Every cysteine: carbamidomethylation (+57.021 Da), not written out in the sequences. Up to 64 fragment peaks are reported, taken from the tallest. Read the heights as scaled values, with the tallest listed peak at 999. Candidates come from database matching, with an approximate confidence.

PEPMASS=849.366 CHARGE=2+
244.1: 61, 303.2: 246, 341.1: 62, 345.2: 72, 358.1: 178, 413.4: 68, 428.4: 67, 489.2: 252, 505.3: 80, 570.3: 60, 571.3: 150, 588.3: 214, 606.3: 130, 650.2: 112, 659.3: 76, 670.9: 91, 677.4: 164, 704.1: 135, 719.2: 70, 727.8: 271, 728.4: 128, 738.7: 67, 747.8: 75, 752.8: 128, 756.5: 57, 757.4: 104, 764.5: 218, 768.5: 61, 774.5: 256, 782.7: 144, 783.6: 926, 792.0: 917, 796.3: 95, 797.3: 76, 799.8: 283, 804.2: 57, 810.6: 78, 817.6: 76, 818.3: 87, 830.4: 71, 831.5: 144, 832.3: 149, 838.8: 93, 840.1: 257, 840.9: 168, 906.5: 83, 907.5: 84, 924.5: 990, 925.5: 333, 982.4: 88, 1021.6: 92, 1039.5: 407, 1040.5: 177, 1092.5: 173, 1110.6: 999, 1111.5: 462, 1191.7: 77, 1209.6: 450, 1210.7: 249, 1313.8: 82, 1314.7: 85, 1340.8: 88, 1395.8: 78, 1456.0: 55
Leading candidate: DQNMVADCSATSDRK (0.99)
Elemental formula: C64H108N22O28S2 | Monoisotopic mass: 1696.7145 Da | Matched intensity: 68%
Peak annotations: y2+ = 303.2 | y4+ = 505.3 | y5+ = 606.3 | y6+ = 677.4 | y7+ = 764.5 | y8+ = 924.5 | y9+ = 1039.5 | y10+ = 1110.6 | y11+ = 1209.6 | y12+ = 1340.8 | y12++ = 670.9 | y13++ = 727.8 | y14++ = 792.0 | b2+ = 244.1 | b3+ = 358.1 | b4+ = 489.2 | b5+ = 588.3 | b6+ = 659.3 | b7+ = 774.5 | b10+ = 1092.5 | b13+ = 1395.8 | y8-H2O+ = 906.5 | y8-NH3+ = 907.5 | y11-H2O+ = 1191.7 | b3-NH3+ = 341.1 | b5-H2O+ = 570.3 | b5-NH3+ = 571.3 | b7-H2O+ = 756.5 | b7-NH3+ = 757.4 | y9-H2O+ or b9+ = 1021.6 | y8+ M+1 = 925.5 | y9+ M+1 = 1040.5 | y10+ M+1 = 1111.5 | y11+ M+1 = 1210.7

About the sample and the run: Sample organism: Mus musculus. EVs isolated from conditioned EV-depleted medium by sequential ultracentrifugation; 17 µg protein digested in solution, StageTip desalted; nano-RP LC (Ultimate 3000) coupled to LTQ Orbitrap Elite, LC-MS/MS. The sample: strain: 4T1; material: extracellular vesicles; treatment: vehicle (cremophor); time: 72 h; medium: EV-depleted medium with 5% FBS. The measurements were made on LTQ Orbitrap Elite. Expect fragment mass errors of up to 0.5 m/z.